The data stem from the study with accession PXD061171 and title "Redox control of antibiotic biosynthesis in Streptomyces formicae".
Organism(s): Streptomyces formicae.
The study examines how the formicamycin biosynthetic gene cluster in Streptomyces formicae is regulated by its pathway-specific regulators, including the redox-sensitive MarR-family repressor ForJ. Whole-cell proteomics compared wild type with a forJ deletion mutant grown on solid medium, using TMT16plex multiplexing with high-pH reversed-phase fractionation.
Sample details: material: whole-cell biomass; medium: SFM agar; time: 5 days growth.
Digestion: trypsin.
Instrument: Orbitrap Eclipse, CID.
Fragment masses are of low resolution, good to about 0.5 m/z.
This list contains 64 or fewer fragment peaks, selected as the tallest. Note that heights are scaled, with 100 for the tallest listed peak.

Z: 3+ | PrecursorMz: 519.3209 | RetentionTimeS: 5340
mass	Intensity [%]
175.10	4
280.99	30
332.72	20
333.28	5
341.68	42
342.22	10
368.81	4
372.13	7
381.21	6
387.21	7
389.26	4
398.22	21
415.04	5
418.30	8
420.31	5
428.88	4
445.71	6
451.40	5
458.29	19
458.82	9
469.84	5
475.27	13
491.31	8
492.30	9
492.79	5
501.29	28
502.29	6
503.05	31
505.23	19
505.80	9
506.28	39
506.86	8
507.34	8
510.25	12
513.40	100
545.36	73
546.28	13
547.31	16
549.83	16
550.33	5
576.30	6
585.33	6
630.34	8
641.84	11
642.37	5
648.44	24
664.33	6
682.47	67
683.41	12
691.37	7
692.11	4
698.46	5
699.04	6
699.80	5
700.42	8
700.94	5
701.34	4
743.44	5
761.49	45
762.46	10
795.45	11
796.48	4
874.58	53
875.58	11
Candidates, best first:
#1 [TMTpro]-IETLLHSALVR, almost certain, 99%
Elemental formula: C64[13C]7H123N17[15N]2O19 | Precursor error: -0.6 ppm | Matched intensity: 68% | Backbone bonds with an ion: 10 of 10 | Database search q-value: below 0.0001 | Precursor neutral mass: 1554.941 Da
Annotated peaks:
- y1, 175.10
- y3, 387.21
- y4, 458.29
- y5, 545.36
- y6, 682.47
- y6++, 341.68
- y7, 795.45
- y7++, 398.22
- y9++, 505.23
- b1, 418.30
- b2, 547.31
- b3, 648.44
- b4, 761.49
- b5, 874.58
- b6++, 506.28
- b7++, 549.83
- b8++, 585.33
- b9++, 641.84
- b10++, 691.37
- y6-H2O++, 332.72
- b4-H2O, 743.44
- prec-H2O+++, 513.40
- y5 13C, 546.28
- y6 13C, 683.41
- b4 13C, 762.46
- y7 13C, 796.48
- b5 13C, 875.58